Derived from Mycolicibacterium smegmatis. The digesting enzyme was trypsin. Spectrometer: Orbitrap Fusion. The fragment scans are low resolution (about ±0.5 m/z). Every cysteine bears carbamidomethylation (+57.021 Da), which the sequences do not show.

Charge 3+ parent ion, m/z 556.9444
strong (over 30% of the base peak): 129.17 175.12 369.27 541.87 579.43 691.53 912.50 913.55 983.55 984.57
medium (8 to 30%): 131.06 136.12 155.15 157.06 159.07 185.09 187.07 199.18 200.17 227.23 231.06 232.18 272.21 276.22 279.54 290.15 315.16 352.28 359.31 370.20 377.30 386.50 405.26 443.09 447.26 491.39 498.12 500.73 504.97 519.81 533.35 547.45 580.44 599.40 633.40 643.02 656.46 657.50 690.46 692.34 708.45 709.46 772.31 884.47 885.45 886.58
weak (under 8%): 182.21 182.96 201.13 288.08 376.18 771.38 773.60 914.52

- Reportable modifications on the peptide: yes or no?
  None.

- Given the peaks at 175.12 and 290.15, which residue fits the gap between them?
  Between the peaks lies a gap of 115.03, matching aspartate (D), for which the residue mass is 115.03.

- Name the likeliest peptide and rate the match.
  TGEPSDTPLPVREDR [confident, 99%]

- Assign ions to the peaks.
  131.06	a2
157.06	y1-H2O
159.07	b2
175.12	y1
272.21	y2-H2O
288.08	b3
290.15	y2
386.50	y6 2+
443.09	y7 2+
491.39	y8 2+
541.87	y9 2+
599.40	y10 2+
643.02	y11 2+
690.46	b13 2+
691.53	y12 2+
771.38	y6
884.47	y7

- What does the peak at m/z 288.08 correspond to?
  Identity of m/z 288.08: b3 - the first 3 residues (TGE), charge 1+.

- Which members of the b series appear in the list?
  b2, b3 and b13.

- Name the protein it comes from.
  Polyketide synthase (pks, Q3L885), residues 1169 to 1183.